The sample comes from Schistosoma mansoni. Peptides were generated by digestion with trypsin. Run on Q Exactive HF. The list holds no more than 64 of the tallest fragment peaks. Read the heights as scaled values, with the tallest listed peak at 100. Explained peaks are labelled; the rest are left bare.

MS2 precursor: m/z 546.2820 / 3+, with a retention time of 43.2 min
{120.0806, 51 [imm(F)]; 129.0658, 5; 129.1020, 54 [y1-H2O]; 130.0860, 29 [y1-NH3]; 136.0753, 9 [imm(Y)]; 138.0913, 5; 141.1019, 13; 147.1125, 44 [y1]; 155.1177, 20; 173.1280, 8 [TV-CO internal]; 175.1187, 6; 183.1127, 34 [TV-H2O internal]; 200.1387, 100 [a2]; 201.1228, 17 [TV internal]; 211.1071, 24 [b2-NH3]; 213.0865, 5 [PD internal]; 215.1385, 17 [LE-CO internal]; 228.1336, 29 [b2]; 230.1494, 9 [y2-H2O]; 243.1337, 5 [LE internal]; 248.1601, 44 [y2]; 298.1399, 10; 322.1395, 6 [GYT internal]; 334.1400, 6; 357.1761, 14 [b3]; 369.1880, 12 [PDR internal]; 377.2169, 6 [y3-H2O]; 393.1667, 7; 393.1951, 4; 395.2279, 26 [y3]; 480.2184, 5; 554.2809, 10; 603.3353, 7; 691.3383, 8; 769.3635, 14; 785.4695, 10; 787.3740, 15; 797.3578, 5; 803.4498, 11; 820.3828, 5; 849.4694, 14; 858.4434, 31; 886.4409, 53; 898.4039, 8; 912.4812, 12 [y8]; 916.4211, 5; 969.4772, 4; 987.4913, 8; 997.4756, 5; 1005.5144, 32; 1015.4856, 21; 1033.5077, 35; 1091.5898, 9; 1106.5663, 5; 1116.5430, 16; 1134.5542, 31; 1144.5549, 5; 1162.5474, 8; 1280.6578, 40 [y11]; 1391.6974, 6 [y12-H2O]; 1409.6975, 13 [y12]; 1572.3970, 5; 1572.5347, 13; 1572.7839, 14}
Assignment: NLEPDRPGYTVFTK (good, 90%)
Elemental formula: C74H113N19O23
Share of listed intensity explained: 56%
Backbone bonds with an ion: 6 of 13
Protein match: Calcium-transporting ATPase (A0A5K4FAG2)
Residues: 616-629